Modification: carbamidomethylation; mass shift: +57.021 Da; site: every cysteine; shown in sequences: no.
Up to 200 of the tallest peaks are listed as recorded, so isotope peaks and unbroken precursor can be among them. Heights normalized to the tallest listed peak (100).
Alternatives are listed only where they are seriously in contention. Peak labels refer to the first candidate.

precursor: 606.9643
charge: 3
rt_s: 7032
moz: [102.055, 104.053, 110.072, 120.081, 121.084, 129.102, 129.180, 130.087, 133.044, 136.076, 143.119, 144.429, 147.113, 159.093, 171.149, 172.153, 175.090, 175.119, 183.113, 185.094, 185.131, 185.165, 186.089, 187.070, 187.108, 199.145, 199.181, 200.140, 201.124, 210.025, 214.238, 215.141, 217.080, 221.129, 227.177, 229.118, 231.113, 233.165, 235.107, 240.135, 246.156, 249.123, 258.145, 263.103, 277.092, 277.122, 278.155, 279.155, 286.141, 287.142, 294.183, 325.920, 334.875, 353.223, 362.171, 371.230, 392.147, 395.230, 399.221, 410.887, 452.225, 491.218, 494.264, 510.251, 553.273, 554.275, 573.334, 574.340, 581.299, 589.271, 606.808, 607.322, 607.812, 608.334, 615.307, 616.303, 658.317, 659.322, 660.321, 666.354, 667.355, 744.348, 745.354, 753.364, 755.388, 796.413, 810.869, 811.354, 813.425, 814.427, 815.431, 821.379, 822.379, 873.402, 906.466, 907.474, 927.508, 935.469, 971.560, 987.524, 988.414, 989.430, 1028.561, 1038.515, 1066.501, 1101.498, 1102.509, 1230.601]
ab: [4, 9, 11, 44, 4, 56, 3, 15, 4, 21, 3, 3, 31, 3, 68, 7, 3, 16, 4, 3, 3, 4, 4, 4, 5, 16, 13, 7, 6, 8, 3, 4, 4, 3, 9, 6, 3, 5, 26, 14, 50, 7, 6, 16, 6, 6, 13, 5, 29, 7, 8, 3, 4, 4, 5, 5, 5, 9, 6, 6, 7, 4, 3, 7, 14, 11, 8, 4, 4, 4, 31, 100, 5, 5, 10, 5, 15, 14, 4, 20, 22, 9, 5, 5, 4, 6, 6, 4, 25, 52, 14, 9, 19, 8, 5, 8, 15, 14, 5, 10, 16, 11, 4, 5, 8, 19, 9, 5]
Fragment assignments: y1 = 147.113, y2 = 294.183, y3 = 395.230, y4 = 510.251, y5 = 581.299, y6 = 744.348, y7 = 873.402, y8 = 988.414, y9 = 1101.498, y10++ = 615.307, y12++ = 753.364, y13++ = 810.869, b2 = 199.145, y1-H2O = 129.102, y1-NH3 = 130.087, b7-NH3 = 814.427, a2 = 171.149, VDF internal = 362.171, EKL internal = 371.230, DFE internal = 392.147, VDFE internal = 491.218, immonium E = 102.055, immonium F = 120.081, immonium Y = 136.076, immonium F 13C = 121.084, a2 13C = 172.153, y6 13C = 745.354, b7-NH3 13C = 815.431, y9 13C = 1102.509
First choice: VVDFEKLDEYADTFK
Confidence in the match: 99%
Mods: none | Elemental formula: C84H123N17O28 | Precursor error: -0.7 ppm | Intensity explained: 37% | Backbone bonds with an ion: 12 of 14 | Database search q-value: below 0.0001 | Measured neutral mass: 1817.871 Da | Residues whose order the peaks leave open: F4-E5
Apparently also in the isolation window: GDLLFLTNYR, 2+, precursor 606.32. Ions: y1 = 175.119, b3 = 286.141, b4 = 399.221, y3 = 452.225, y4 = 553.273, y5 = 666.354, y6 = 813.425

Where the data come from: This one is from Dreissena rostriformis bugensis. Digestive gland lysed in urea/thiourea/CHAPS buffer, sonicated, reduced, alkylated and trypsin-digested in solution; nano-LC on PepMap C18 (50 cm) with 170 min gradient; Q Exactive HF-X data-dependent acquisition, top 15. Proteolytic enzyme: trypsin. Spectra from Q Exactive HF-X.